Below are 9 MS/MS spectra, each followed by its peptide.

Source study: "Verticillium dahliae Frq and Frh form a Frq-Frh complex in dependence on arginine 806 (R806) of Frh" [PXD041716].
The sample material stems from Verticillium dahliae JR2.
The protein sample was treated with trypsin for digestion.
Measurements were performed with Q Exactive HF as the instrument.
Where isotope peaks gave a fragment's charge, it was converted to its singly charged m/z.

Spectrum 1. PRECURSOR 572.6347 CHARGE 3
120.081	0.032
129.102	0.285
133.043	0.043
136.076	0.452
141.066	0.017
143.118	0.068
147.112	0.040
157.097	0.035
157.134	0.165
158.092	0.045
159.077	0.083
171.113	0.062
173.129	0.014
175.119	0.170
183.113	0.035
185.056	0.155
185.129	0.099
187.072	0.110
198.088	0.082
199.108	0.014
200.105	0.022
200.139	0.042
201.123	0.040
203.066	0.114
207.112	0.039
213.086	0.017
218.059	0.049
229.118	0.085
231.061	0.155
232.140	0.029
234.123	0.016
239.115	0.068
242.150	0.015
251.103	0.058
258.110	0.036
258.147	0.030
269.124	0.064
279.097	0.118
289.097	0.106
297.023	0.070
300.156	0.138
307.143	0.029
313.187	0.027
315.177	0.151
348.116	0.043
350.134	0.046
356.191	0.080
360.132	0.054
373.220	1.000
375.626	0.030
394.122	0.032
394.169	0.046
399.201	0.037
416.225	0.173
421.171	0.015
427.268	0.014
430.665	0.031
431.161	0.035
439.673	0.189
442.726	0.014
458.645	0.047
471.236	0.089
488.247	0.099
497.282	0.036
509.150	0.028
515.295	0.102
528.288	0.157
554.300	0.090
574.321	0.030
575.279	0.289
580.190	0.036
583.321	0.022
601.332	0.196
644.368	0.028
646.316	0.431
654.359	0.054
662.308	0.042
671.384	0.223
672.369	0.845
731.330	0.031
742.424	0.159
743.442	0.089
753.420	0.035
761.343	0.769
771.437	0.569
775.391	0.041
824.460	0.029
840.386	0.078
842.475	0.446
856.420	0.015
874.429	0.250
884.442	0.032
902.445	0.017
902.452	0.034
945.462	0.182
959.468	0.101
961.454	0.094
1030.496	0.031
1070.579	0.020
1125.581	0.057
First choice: KATTAGAAVALDASDPTR - 0.99
Modifications: none | Share of listed intensity explained: 62% | Bond coverage: 11 of 17 | Precursor neutral mass: 1714.882 Da
What each peak is: internal AS-H2O = 141.066; internal AV-CO = 143.118; internal AL-CO = 157.134; y1-NH3 = 158.092; internal AS = 159.077; internal AV = 171.113; y1 = 175.119; b2-NH3 = 183.113; internal SD-H2O = 185.056; internal AL = 185.129; internal DA = 187.072; internal PT = 199.108; internal AGA = 200.105; b2 = 200.139; internal LD-CO = 201.123; internal SD = 203.066; internal DP = 213.086; internal LD = 229.118; internal AAV = 242.150; internal ALD = 300.156; internal AAVA = 313.187; y3-NH3 = 356.191; y3 = 373.220; y4 = 488.247; y5 = 575.279; b7-H2O = 583.321; b7 = 601.332; y6 = 646.316; b8-H2O = 654.359; b8 = 672.369; a9 = 743.442; b9-H2O = 753.420; y7 = 761.343; b9 = 771.437; b10-H2O = 824.460; b10 = 842.475; y8-H2O = 856.420; y8 = 874.429; y9 = 945.462; b12 = 1070.579

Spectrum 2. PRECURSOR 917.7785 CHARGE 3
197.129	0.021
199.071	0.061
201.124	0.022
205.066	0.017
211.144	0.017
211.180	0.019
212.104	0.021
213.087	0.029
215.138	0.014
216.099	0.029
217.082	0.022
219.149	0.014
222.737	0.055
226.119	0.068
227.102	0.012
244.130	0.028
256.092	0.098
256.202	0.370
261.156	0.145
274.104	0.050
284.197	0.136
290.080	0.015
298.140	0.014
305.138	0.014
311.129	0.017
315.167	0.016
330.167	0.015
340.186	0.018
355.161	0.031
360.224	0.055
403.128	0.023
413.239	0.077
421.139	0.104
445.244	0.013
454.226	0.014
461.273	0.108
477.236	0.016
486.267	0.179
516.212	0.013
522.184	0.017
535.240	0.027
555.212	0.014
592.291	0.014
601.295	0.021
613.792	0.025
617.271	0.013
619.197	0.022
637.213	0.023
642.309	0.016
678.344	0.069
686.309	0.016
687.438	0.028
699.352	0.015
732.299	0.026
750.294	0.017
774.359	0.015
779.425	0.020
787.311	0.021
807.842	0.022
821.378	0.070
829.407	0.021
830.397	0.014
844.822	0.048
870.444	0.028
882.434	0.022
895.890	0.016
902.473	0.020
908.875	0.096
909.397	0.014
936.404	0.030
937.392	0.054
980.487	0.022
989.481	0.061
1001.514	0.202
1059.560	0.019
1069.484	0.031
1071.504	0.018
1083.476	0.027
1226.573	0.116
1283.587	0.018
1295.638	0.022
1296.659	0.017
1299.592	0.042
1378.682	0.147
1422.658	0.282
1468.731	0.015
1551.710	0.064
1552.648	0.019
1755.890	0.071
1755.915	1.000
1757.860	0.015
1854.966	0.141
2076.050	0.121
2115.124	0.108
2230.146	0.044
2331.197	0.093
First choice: DTGM(ox)TDIFVPC(cam)GGRPESIDLITVNK - 0.99
Modifications: oxidation on M4 and carbamidomethylation on C11 | Share of listed intensity explained: 45% | Bond coverage: 12 of 24 | Precursor neutral mass: 2750.314 Da
What each peak is: internal VP = 197.129; b2-H2O = 199.071; internal SI = 201.124; internal IT = 215.138; b2 = 217.082; internal PE = 227.102; y2-NH3 = 244.130; b3-H2O = 256.092; y2 = 261.156; b3 = 274.104; internal TVN = 315.167; internal TDI = 330.167; y3 = 360.224; b4-H2O = 403.128; b4 = 421.139; y4 = 461.273; internal TDIF = 477.236; b5 = 522.184; b6-H2O = 619.197; b6 = 637.213; y6 = 687.438; b7 = 750.294; y18(2+) = 1001.514; y16 = 1755.915; y17 = 1854.966; y19 = 2115.124; y20 = 2230.146; y21 = 2331.197

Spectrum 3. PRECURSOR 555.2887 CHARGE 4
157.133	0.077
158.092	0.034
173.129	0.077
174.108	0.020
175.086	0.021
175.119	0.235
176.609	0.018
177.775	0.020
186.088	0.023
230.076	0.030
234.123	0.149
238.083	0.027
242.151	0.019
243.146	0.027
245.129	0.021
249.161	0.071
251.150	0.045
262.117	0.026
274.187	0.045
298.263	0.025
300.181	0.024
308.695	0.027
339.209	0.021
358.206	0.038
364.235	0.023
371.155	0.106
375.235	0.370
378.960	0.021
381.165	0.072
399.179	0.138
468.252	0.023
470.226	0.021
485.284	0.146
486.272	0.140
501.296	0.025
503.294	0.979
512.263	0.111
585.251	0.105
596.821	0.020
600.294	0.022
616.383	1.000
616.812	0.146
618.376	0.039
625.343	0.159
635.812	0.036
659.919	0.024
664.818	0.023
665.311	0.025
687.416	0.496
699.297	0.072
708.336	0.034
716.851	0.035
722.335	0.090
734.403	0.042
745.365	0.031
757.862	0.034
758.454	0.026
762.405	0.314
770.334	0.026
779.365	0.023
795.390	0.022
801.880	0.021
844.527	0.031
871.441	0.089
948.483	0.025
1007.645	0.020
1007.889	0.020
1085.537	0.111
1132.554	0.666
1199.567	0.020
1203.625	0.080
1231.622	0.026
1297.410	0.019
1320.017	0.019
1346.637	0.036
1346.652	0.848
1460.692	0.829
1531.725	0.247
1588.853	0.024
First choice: NFHLLHPSADVDNAALQTVR - 0.99
Modifications: none | Share of listed intensity explained: 85% | Bond coverage: 15 of 19 | Precursor neutral mass: 2217.126 Da
What each peak is: y1-NH3 = 158.092; y1 = 175.119; internal NA = 186.088; internal DN = 230.076; a2 = 234.123; internal LQ = 242.151; y4-H2O(2+) = 243.146; internal HL = 251.150; b2 = 262.117; y2 = 274.187; y5-NH3(2+) = 300.181; y5(2+) = 308.695; y3-NH3 = 358.206; internal HLL = 364.235; internal PSAD = 371.155; y3 = 375.235; b3-H2O = 381.165; b3 = 399.179; internal PSADV = 470.226; y4-H2O = 485.284; y4-NH3 = 486.272; internal HLLH = 501.296; y4 = 503.294; b4 = 512.263; internal PSADVD = 585.251; y5 = 616.383; b5 = 625.343; b12-H2O(2+) = 664.818; b12-NH3(2+) = 665.311; y6 = 687.416; b13-NH3(2+) = 722.335; b14-NH3(2+) = 757.862; y7 = 758.454; b6 = 762.405; b15(2+) = 801.880; b10 = 1132.554; a11 = 1203.625; b11 = 1231.622; b12 = 1346.652; b13 = 1460.692; b14 = 1531.725

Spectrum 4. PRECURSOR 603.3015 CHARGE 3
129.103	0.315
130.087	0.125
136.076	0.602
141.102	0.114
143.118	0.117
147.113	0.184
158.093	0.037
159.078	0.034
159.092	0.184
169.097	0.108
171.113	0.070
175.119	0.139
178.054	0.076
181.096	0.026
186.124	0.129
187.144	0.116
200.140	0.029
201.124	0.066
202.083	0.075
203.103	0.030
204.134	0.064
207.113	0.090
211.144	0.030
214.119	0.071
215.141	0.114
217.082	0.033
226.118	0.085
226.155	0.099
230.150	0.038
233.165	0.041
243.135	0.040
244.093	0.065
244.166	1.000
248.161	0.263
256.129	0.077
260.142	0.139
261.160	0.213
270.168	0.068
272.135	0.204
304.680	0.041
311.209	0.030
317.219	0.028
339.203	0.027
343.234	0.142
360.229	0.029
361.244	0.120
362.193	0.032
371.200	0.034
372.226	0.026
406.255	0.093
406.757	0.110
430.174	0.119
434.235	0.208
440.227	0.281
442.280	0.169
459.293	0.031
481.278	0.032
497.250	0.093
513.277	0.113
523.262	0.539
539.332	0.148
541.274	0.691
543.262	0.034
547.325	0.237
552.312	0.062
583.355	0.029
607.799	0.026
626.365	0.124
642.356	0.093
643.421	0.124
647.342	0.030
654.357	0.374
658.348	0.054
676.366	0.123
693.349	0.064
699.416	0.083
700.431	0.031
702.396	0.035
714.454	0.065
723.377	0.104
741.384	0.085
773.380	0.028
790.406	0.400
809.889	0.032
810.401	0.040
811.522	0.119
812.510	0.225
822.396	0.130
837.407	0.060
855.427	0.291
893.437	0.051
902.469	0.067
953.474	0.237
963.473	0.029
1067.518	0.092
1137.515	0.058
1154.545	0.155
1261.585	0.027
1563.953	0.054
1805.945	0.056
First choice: RDPATLSNYNEWITK - 0.99
Modifications: none | Share of listed intensity explained: 58% | Bond coverage: 12 of 14 | Precursor neutral mass: 1806.883 Da
What each peak is: y1-H2O = 129.103; y1-NH3 = 130.087; immonium Y = 136.076; internal PA-CO = 141.102; y1 = 147.113; immonium W = 159.092; internal PA = 169.097; internal TL-CO = 187.144; internal LS = 201.124; internal SN = 202.083; internal TL = 215.141; y2-H2O = 230.150; internal NE = 244.093; y2 = 248.161; b2 = 272.135; y3-H2O = 343.234; y3 = 361.244; b7-H2O(2+) = 362.193; b7(2+) = 371.200; internal NEW = 430.174; b4 = 440.227; a5 = 513.277; b5-H2O = 523.262; b5 = 541.274; y4 = 547.325; a6 = 626.365; b6 = 654.357; y5-H2O = 658.348; y5 = 676.366; b7-H2O = 723.377; b7 = 741.384; y6-NH3 = 773.380; y6 = 790.406; b14-H2O(2+) = 822.396; b8 = 855.427; y7 = 953.474; y8 = 1067.518; y9-NH3 = 1137.515; y9 = 1154.545; b11 = 1261.585

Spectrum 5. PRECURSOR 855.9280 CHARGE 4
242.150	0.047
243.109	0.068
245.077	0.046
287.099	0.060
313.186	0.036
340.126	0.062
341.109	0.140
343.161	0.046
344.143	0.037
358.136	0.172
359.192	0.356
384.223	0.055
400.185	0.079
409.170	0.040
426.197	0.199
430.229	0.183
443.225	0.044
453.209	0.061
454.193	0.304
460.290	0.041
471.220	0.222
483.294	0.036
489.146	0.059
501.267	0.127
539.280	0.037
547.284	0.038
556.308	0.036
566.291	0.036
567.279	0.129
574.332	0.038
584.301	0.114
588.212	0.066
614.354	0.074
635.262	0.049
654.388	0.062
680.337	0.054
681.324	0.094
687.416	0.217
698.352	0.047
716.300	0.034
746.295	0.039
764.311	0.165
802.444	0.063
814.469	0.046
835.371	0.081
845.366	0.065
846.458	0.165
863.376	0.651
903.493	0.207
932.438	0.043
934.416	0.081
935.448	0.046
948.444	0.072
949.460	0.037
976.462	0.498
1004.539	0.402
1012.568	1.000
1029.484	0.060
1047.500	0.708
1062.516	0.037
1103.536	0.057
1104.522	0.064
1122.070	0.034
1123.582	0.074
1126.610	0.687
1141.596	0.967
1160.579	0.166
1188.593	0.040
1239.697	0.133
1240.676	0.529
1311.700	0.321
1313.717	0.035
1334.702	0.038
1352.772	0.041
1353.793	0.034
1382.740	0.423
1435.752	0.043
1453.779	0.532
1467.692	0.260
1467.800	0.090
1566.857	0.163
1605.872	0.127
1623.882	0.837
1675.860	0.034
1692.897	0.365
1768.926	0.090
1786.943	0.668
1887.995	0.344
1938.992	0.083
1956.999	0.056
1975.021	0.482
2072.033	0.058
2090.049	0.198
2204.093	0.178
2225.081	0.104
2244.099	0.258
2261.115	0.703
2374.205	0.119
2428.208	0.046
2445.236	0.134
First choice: FKDEDEVIALGNDSTYGLAAAVHTTDLNTAIR - 0.99
Modifications: none | Share of listed intensity explained: 63% | Bond coverage: 24 of 31 | Precursor neutral mass: 3419.683 Da
What each peak is: internal ALG = 242.150; internal DE = 245.077; internal GND = 287.099; internal GLAA = 313.186; internal DLN = 343.161; internal DEV = 344.143; internal LGND = 400.185; internal STYG = 409.170; y4 = 460.290; internal DEDE = 489.146; y5 = 574.332; b5 = 635.262; y6 = 687.416; b6-H2O = 746.295; b6 = 764.311; y7 = 802.444; b7-H2O = 845.366; b7 = 863.376; y8 = 903.493; b8 = 976.462; y9 = 1004.539; b9-H2O = 1029.484; b9 = 1047.500; y22-H2O(2+) = 1122.070; y10-H2O = 1123.582; y10 = 1141.596; b10 = 1160.579; y11 = 1240.676; y12 = 1311.700; y13 = 1382.740; y14-H2O = 1435.752; y14 = 1453.779; y15 = 1566.857; y16-H2O = 1605.872; y16 = 1623.882; y17-H2O = 1768.926; y17 = 1786.943; y18 = 1887.995; y19-H2O = 1956.999; y19 = 1975.021; y20-H2O = 2072.033; y20 = 2090.049; y21 = 2204.093; y22-NH3 = 2244.099; y22 = 2261.115; y23 = 2374.205; y24-NH3 = 2428.208; y24 = 2445.236

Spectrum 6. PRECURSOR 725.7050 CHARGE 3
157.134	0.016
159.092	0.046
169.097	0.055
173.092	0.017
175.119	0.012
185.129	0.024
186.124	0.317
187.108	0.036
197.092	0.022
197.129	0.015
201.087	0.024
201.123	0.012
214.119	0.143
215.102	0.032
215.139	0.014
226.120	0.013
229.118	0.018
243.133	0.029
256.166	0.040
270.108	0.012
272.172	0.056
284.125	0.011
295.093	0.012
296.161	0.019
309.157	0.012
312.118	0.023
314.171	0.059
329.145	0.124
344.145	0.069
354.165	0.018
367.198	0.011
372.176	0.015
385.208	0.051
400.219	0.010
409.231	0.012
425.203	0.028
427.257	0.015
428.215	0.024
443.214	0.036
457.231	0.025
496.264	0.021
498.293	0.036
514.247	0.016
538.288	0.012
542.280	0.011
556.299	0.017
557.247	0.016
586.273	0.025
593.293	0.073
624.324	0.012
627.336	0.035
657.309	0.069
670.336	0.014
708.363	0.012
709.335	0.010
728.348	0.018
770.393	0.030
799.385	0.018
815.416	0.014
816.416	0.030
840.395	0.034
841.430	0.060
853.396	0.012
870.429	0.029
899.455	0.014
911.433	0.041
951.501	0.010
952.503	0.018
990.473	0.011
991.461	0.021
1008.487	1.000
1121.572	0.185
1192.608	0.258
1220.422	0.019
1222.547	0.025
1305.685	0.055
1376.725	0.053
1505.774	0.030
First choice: NVDVEIEAIALPADTQSHPR - 0.99
Modifications: none | Share of listed intensity explained: 81% | Bond coverage: 16 of 19 | Precursor neutral mass: 2174.093 Da
What each peak is: internal AI-CO = 157.134; internal PA = 169.097; internal EA-CO = 173.092; y1 = 175.119; internal AI = 185.129; a2 = 186.124; internal VD-CO = 187.108; b2-NH3 = 197.092; internal EA = 201.087; internal VE-CO = 201.123; b2 = 214.119; internal VD = 215.102; internal EI-CO = 215.139; internal VE = 229.118; internal EI = 243.133; internal AIA = 256.166; y2 = 272.172; internal PAD = 284.125; b3-NH3 = 312.118; internal VDV = 314.171; b3 = 329.145; internal DVE = 344.145; internal EIE-H2O = 354.165; internal EIE = 372.176; internal EAIA = 385.208; a4 = 400.219; y3 = 409.231; internal IEAI = 427.257; b4 = 428.215; internal VDVE = 443.214; internal DVEI = 457.231; y4 = 496.264; y5 = 624.324; b6 = 670.336; b7 = 799.385; y7 = 840.395; b8-NH3 = 853.396; b8 = 870.429; y8 = 911.433; y9-H2O = 990.473; y9-NH3 = 991.461; y9 = 1008.487; y10 = 1121.572; y11 = 1192.608; y12 = 1305.685; y13 = 1376.725; y14 = 1505.774

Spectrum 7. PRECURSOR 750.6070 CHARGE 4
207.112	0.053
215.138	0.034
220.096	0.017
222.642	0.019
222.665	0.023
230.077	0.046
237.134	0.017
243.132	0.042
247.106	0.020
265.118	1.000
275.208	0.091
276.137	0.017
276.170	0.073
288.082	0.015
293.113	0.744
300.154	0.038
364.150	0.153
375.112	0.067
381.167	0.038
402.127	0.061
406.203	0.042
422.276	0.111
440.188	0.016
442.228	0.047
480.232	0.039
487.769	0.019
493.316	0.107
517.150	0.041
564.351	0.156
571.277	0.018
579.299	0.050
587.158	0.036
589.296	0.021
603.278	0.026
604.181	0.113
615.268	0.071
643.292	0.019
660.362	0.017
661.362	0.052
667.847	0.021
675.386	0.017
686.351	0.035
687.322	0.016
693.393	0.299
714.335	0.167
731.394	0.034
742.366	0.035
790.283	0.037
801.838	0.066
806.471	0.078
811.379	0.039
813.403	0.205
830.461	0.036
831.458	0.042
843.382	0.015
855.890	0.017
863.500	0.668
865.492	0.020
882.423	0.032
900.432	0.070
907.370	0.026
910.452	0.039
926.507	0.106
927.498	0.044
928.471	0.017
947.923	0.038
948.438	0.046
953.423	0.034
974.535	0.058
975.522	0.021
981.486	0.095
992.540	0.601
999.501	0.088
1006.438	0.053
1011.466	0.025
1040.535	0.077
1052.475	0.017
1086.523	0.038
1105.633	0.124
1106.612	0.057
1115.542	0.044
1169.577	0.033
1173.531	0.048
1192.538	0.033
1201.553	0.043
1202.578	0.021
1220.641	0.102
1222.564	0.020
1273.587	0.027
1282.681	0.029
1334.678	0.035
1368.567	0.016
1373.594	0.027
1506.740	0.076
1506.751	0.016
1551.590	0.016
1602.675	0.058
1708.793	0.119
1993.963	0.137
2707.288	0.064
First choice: YEAYGWHVVSVSDGDNDLEGIEAAFKK - 0.99
Modifications: none | Share of listed intensity explained: 68% | Bond coverage: 20 of 26 | Precursor neutral mass: 2998.399 Da
What each peak is: internal LE-CO = 215.138; internal DN = 230.077; internal HV = 237.134; internal LE = 243.132; a2 = 265.118; y2 = 275.208; internal FK = 276.170; internal DGD = 288.082; b2 = 293.113; internal LEG = 300.154; b3 = 364.150; internal SDGD = 375.112; internal GWH = 381.167; internal DGDN = 402.127; y3 = 422.276; internal GWHV = 480.232; y9-H2O(2+) = 487.769; y4 = 493.316; y5 = 564.351; y12(2+) = 667.847; y6-H2O = 675.386; y6 = 693.393; y7 = 806.471; y15(2+) = 811.379; y8 = 863.500; b7 = 907.370; y9-H2O = 974.535; y9-NH3 = 975.522; y9 = 992.540; b8 = 1006.438; y10 = 1105.633; y21(2+) = 1115.542; b10 = 1192.538; y11 = 1220.641; b11-H2O = 1273.587; y12 = 1334.678; y14 = 1506.740; y16 = 1708.793; y19 = 1993.963; y25 = 2707.288

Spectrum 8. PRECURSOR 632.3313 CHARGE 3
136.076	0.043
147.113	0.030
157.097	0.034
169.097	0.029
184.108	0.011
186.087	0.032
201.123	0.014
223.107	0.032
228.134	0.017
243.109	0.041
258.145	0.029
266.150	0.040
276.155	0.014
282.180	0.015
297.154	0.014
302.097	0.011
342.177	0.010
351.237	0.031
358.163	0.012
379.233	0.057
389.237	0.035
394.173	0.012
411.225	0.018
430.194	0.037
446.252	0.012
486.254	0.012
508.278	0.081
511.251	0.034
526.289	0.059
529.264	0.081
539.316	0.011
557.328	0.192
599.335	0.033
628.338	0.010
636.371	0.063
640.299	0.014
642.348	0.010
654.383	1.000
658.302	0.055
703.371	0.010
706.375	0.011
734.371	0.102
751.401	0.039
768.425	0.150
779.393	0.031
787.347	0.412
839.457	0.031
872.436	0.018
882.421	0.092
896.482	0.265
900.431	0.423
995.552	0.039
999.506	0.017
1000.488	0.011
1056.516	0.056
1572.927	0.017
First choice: DGEKVEEIVGANPPALEK - 0.99
Modifications: none | Share of listed intensity explained: 89% | Bond coverage: 14 of 17 | Precursor neutral mass: 1893.972 Da
What each peak is: y1 = 147.113; internal VG = 157.097; internal PA = 169.097; internal AN = 186.087; internal VGA = 228.134; internal GAN = 243.109; y2-H2O = 258.145; internal PPA = 266.150; y2 = 276.155; internal PAL = 282.180; b3 = 302.097; internal VGAN = 342.177; internal VEE = 358.163; internal PPAL = 379.233; y3 = 389.237; b7(2+) = 394.173; y8-H2O(2+) = 411.225; b4 = 430.194; internal EKVE = 486.254; internal PPALE = 508.278; b5-H2O = 511.251; b5 = 529.264; y5-H2O = 539.316; y5 = 557.328; y6-H2O = 636.371; b6-H2O = 640.299; y6 = 654.383; b6 = 658.302; y7-NH3 = 751.401; y7 = 768.425; b7 = 787.347; y8 = 839.457; a8 = 872.436; b8-H2O = 882.421; y9 = 896.482; b8 = 900.431; y10 = 995.552; b9 = 999.506; b10 = 1056.516

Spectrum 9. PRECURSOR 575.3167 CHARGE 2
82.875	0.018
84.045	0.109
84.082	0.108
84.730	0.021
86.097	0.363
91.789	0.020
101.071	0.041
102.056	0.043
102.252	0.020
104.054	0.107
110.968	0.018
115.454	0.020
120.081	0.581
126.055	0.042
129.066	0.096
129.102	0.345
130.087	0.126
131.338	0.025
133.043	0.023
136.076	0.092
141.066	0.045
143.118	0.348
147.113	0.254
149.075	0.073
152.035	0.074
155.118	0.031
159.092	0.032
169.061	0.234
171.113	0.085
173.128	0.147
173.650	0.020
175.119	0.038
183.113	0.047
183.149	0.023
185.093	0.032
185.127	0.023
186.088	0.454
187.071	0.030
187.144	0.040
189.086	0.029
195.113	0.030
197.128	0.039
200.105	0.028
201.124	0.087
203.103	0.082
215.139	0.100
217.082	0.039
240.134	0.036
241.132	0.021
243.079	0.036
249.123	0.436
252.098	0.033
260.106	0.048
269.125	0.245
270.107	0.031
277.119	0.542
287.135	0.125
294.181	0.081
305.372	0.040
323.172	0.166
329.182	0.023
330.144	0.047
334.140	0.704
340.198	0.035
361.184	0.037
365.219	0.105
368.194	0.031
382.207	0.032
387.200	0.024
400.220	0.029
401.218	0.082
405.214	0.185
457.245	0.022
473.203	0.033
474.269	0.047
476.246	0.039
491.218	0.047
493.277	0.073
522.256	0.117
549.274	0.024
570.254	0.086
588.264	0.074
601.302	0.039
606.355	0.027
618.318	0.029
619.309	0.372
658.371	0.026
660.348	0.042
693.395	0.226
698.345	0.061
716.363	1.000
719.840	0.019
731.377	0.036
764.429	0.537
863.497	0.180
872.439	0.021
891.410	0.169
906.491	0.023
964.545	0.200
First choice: GQTVASLQAFK - 0.99
Modifications: none | Share of listed intensity explained: 41% | Bond coverage: 9 of 10 | Precursor neutral mass: 1148.619 Da
What each peak is: immonium Q-NH3 = 84.045; immonium K-NH3 = 84.082; immonium L/I = 86.097; immonium Q = 101.071; immonium F = 120.081; y1-H2O = 129.102; y1-NH3 = 130.087; y1 = 147.113; b2-NH3 = 169.061; b2 = 186.088; b3-H2O = 269.125; b3-NH3 = 270.107; b3 = 287.135; y2 = 294.181; internal QTV = 329.182; y3 = 365.219; b4-H2O = 368.194; internal QTVA = 400.220; b5 = 457.245; y9-NH3(2+) = 474.269; y4-NH3 = 476.246; y4 = 493.277; y5 = 606.355; y6 = 693.395; y7 = 764.429; y8 = 863.497; y9 = 964.545